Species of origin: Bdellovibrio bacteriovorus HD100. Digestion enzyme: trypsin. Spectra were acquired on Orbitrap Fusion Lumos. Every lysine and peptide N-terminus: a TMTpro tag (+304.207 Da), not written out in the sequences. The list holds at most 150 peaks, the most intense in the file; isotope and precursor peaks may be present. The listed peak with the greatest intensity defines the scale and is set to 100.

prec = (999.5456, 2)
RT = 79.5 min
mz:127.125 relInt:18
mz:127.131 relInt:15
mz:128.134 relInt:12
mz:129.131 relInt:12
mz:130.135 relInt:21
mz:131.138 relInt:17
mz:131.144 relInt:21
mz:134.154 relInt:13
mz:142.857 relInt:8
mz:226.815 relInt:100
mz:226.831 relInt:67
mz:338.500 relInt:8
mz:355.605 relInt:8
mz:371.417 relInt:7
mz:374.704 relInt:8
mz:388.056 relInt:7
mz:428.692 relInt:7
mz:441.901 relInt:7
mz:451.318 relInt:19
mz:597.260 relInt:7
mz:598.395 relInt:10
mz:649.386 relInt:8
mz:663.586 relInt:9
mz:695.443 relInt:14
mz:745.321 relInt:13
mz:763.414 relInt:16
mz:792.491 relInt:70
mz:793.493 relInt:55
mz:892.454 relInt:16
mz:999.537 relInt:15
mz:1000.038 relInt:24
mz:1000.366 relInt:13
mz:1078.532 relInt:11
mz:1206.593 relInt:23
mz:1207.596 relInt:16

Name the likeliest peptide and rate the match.
TEIDEWQPPFK (confidence 99%)

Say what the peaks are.
451.318 (y1 +K), 598.395 (y2 +F), 695.443 (y3 +P), 792.491 (y4 +P), 763.414 (b4), 892.454 (b5 +E), 1078.532 (b6 +W), 1206.593 (b7 +Q), 999.537 (precursor^2), 127.125 (reporter ion), 127.131 (reporter ion), 128.134 (reporter ion), 129.131 (reporter ion), 130.135 (reporter ion), 131.138 (reporter ion), 131.144 (reporter ion), 134.154 (reporter ion), 793.493 (y4 M+1), 1000.038 (precursor^2 M+1), 1207.596 (b7 M+1)